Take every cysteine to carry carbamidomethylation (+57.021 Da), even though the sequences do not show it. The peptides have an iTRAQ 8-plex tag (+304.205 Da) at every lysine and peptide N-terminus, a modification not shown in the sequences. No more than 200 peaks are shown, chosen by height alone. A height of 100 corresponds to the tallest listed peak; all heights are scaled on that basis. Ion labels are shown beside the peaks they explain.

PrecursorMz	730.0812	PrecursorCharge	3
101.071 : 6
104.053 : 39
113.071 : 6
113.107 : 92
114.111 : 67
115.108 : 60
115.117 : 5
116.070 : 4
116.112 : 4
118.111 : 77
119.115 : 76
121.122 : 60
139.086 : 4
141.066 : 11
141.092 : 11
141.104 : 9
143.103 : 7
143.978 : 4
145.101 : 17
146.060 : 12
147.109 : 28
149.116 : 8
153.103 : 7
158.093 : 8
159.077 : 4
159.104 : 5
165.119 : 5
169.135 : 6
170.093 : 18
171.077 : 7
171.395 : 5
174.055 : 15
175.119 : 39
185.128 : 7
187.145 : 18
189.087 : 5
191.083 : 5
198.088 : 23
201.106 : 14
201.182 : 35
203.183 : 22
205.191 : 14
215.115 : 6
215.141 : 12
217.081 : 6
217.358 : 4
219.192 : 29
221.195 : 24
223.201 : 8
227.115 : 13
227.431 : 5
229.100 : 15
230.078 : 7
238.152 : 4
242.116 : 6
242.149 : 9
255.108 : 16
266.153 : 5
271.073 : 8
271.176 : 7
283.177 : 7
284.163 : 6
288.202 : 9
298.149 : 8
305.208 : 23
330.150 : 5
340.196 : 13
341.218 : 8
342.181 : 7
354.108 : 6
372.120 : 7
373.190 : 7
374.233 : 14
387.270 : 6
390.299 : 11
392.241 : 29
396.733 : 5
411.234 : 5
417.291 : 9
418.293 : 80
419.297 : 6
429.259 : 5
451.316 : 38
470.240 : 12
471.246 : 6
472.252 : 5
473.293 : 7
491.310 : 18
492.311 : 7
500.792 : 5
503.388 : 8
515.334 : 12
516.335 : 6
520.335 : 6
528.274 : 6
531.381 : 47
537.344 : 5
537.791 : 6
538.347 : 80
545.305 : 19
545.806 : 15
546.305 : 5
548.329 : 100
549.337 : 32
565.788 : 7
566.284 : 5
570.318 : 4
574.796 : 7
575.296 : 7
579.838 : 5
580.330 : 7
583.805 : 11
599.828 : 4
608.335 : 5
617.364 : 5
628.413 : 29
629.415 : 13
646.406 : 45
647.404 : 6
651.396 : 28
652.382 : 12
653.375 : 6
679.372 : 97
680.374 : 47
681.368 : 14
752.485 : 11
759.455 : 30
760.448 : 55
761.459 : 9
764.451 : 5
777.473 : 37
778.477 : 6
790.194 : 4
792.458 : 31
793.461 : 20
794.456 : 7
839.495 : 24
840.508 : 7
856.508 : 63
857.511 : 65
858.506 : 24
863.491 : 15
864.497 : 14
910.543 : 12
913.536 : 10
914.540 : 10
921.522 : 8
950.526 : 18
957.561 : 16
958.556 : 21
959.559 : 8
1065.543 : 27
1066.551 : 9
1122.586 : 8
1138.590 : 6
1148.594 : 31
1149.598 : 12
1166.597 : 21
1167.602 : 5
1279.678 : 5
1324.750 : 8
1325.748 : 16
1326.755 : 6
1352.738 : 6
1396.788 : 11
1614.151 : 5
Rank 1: not identified
Observed mass: 2187.222 Da

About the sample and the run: Origin (species): Capra hircus. Sample details: strain: Anhui white goat; material: ovary; itraq mix: prepubertal and pubertal ovaries. Peptides were produced with trypsin as the protease. Data were collected on Q Exactive HF.